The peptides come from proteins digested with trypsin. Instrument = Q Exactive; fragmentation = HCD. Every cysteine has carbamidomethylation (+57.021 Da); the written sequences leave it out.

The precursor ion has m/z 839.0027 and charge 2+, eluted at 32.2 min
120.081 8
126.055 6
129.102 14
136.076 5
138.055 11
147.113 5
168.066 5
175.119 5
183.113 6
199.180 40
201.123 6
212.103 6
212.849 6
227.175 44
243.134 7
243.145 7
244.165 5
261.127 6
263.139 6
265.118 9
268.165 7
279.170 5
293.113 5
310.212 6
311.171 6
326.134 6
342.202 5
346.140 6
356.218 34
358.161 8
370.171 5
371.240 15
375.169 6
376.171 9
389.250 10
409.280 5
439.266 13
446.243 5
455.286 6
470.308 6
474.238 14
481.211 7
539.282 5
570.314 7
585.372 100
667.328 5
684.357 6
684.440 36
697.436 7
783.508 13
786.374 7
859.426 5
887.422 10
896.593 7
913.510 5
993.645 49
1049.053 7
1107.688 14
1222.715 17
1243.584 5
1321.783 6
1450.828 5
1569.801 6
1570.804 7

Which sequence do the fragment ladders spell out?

The precursor at m/z 839.0027, charge 2+, has a neutral mass of 1675.991 Da.

y ions: C-terminus first, starting mass water plus a proton (19.018):
y1 147.113: +128.095 = K
y3 389.250: +242.137 = a gap that could be E + L/I, or K + N
y5 585.372: +196.122 = a gap that could be P + V
y6 684.440: +99.068 = V
y7 783.508: +99.068 = V
y8 896.593: +113.085 = L/I
y9 993.645: +97.052 = P
y10 1107.688: +114.043 = N
y11 1222.715: +115.027 = D
y12 1321.783: +99.068 = V
y13 1450.828: +129.045 = E
Whole peptide (MH+) minus the last y ion: 226.17 = a mass that would fit L/I + L/I

In the b series, reading runs from the N-terminus and begins at a proton (1.007):
b2 227.175: +226.168 = a mass that would fit L/I + L/I
b3 356.218: +129.043 = E
b4 455.286: +99.068 = V
b5 570.314: +115.028 = D
b6 684.357: +114.043 = N

Combined: (226.168 Da)EVDNPLVV(196.122 Da)(242.137 Da)K. These steps give only the mass of each gap. Mass does not tell L from I, so L stands for either.

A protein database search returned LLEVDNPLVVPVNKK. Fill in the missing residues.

Gap 226.168 -> LL (226.168)
Gap 196.122 -> PV (196.121)
Gap 242.137 -> NK (242.138)
Its calculated mass is 1675.987 Da, and the precursor gives 1675.991.

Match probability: 99%
Interpreted peaks: {"147.113": "y1", "389.250": "y3", "585.372": "y5", "684.440": "y6", "783.508": "y7", "896.593": "y8", "993.645": "y9", "1107.688": "y10", "1222.715": "y11", "1321.783": "y12", "1450.828": "y13", "227.175": "b2", "356.218": "b3", "455.286": "b4", "570.314": "b5", "684.357": "b6", "129.102": "y1-H2O", "371.240": "y3-H2O", "470.308": "y4-H2O", "667.328": "b6-NH3", "199.180": "a2", "212.103": "int. NP", "243.134": "int. LE", "243.145": "int. NK", "310.212": "int. PLV", "311.171": "int. PVN", "342.202": "int. LEV", "409.280": "int. PLVV", "439.266": "int. PVNK"}